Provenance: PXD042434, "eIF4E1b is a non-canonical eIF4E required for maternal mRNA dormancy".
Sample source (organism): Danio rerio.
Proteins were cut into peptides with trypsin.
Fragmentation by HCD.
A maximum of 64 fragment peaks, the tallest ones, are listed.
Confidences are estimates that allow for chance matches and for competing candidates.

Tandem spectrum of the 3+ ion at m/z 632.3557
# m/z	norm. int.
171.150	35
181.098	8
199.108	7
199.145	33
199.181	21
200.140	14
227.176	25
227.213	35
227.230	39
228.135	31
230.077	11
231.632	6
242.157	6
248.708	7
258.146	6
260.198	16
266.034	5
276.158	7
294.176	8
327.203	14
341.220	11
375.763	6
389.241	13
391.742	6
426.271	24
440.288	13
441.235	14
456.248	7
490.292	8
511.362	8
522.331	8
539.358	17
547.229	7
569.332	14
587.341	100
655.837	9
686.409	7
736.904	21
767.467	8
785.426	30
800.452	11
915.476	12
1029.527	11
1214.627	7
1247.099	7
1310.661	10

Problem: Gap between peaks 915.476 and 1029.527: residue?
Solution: The difference is 114.051, which corresponds to asparagine (N), residue mass 114.043.

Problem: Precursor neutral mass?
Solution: Evaluating 3 × (m/z − 1.00728) gives 1894.045 Da.

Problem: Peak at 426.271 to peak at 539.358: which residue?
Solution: Subtraction gives 113.087, which matches the residue mass of leucine or isoleucine (L/I) (113.084).

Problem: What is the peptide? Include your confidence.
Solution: VVINILDVNDNVPTLEK [0.99]

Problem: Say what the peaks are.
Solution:
mz,ion
276.158,y2
389.241,y3
490.292,y4
587.341,y5
294.176,y5++
686.409,y6
800.452,y7
915.476,y8
1029.527,y9
199.145,b2
426.271,b4
539.358,b5
767.467,b7
258.146,y2-H2O
569.332,y5-H2O
522.331,b5-NH3
171.150,a2
511.362,a5
181.098,int(PT-H2O)
199.108,int(PT)
199.181,int(IL-CO)
200.140,int(IN-CO)
227.176,int(IL)
228.135,int(IN)
230.077,int(ND)
327.203,int(VIN)
341.220,int(INI)
440.288,int(VINI)
441.235,int(PTLE)
456.248,int(NILD)

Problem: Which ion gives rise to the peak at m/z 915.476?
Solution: For m/z 915.476, the assignment is y8: the last 8 residues (DNVPTLEK), charge 1+.

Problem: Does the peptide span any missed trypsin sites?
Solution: Count: 0.